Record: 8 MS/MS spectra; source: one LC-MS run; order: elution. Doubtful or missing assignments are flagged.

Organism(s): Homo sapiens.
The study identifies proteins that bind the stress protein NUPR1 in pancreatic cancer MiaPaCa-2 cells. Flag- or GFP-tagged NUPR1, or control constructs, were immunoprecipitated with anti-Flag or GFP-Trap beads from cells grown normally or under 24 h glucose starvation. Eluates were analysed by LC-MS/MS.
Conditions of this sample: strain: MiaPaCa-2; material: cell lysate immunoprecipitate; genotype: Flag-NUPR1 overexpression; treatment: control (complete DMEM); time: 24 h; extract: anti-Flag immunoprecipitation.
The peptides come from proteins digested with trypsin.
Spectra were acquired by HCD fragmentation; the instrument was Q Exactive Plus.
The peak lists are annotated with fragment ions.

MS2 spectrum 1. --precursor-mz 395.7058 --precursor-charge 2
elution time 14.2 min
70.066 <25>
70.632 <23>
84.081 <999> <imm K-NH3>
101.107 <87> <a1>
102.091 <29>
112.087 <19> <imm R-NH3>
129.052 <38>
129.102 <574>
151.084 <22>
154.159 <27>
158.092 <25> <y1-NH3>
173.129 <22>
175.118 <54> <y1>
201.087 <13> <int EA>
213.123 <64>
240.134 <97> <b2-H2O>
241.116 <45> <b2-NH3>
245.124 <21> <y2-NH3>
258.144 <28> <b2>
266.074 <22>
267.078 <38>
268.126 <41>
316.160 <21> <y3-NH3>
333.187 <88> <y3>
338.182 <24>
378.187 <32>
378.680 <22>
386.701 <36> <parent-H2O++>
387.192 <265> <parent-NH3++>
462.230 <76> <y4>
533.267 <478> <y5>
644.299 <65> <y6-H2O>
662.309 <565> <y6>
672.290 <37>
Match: KEAEASR, very strong, 99%
Formula: C31H55N11O13; Error: -1.3 ppm; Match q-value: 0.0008

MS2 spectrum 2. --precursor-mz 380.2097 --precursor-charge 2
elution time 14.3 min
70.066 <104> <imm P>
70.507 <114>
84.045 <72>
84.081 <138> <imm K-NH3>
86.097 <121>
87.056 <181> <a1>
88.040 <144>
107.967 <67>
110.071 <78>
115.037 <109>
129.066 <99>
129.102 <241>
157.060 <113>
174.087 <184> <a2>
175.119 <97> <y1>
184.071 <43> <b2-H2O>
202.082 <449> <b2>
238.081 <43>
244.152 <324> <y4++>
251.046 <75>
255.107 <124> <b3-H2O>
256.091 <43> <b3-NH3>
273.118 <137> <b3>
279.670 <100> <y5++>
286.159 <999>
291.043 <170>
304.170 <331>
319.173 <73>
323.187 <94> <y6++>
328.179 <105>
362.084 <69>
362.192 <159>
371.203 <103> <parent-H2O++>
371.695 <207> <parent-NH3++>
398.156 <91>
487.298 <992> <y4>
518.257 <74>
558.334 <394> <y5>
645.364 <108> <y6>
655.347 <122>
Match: NSAPSKR, strong, 90%
Formula: C30H54N12O11; Error: +1.8 ppm; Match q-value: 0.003

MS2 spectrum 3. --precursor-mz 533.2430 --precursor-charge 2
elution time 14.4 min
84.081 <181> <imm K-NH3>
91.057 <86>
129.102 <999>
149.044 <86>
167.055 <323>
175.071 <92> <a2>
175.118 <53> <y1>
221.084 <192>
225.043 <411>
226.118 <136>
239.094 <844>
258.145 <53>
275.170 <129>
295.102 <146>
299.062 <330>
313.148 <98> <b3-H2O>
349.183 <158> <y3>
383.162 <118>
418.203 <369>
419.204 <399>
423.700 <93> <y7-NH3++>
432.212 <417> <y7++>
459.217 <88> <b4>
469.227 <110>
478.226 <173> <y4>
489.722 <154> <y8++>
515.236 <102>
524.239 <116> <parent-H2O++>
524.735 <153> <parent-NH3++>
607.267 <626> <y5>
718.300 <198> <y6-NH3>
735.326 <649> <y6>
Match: SDKQEESSR, very strong, 99%
Formula: C40H68N14O20; Error: -1.9 ppm; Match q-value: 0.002

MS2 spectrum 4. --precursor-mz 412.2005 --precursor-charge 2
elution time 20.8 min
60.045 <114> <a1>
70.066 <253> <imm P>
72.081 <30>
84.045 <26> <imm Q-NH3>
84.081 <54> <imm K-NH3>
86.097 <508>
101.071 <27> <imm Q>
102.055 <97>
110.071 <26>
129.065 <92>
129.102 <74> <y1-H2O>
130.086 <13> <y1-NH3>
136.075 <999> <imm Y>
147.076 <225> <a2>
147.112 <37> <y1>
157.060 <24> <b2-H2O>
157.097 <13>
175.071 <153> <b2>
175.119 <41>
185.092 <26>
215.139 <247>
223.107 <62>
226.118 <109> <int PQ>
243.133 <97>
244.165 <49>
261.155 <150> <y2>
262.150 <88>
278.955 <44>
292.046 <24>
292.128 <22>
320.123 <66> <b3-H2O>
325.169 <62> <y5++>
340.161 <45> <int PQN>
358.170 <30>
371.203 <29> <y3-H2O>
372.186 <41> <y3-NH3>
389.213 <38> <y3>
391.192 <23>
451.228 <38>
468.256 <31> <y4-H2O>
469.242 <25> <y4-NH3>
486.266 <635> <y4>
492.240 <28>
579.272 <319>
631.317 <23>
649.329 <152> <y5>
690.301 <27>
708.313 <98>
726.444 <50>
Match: SSYPQNK, very strong, 99%
Formula: C35H54N10O13; Error: -0.9 ppm; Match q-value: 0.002

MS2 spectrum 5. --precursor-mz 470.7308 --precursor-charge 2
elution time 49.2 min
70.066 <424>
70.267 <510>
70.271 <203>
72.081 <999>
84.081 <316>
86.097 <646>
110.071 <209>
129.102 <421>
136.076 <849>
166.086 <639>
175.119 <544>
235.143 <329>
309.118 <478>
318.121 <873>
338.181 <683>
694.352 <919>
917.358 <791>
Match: none found

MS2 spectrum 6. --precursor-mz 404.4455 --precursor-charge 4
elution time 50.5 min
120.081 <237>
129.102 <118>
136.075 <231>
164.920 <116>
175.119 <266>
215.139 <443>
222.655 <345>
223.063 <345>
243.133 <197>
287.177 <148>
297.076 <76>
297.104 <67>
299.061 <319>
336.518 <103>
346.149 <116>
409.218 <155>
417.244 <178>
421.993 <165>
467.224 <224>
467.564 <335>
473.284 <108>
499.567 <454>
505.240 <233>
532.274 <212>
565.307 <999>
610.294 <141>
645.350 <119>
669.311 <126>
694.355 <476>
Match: unassigned

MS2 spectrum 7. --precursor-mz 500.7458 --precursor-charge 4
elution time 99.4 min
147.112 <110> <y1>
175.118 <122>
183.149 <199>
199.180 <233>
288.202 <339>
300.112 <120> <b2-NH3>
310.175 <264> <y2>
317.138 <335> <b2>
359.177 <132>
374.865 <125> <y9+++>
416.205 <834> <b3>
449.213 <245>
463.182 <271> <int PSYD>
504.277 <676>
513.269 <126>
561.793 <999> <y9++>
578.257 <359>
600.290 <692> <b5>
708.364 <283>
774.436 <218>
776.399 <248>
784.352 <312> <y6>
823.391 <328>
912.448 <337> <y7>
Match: C(cam)RVPSYDPLKMDEVYK, very strong, 99%
Formula: C88H138N22O27S2; Error: -0.1 ppm; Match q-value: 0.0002
Further peaks fit a co-eluting peptide: HPDVEVDGFSELR [z=3] - y1 175.118, y2 288.202, b4 449.213, y4 504.277, b5 578.257, y6 708.364, y7 823.391

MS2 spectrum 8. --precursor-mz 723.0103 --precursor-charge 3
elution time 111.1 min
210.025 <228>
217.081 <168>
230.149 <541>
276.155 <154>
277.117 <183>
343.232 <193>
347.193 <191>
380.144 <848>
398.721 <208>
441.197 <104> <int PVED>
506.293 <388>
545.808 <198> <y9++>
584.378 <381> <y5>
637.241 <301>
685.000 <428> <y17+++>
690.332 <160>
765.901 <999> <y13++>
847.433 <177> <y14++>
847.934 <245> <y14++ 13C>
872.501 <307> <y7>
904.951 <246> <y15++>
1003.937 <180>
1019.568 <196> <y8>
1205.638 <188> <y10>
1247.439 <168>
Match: NPM(ox)DYPVEDAFC(cam)KPQLVK, strong, 90%
Formula: C96H147N23O30S2; Error: -1.6 ppm; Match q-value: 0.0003